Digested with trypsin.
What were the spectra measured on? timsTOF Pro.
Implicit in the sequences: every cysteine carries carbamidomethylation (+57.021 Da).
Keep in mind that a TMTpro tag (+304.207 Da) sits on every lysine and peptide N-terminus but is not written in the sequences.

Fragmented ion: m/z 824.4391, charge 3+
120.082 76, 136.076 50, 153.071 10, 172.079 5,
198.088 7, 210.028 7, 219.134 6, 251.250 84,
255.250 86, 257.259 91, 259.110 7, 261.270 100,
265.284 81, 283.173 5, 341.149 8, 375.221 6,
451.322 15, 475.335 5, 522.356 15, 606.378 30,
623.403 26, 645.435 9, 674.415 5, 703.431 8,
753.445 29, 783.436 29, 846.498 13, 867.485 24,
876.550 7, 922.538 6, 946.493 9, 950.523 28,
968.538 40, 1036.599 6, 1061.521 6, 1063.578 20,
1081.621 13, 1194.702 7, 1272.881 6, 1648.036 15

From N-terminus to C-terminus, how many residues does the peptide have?
16 residues long.

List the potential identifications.
STLFNTLLESDYCTAK
Match confidence: very strong, 99%

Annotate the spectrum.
[(120.082, "immonium F"), (136.076, "immonium Y"), (451.322, "y1"), (522.356, "y2"), (606.378, "b3"), (623.403, "y3"), (753.445, "b4"), (783.436, "y4"), (867.485, "b5"), (946.493, "y5"), (950.523, "b6-H2O"), (968.538, "b6"), (1061.521, "y6"), (1081.621, "b7"), (1194.702, "b8")]

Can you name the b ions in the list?
b3, b4, b5, b6, b7 and b8.

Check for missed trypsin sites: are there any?
No missed cleavages.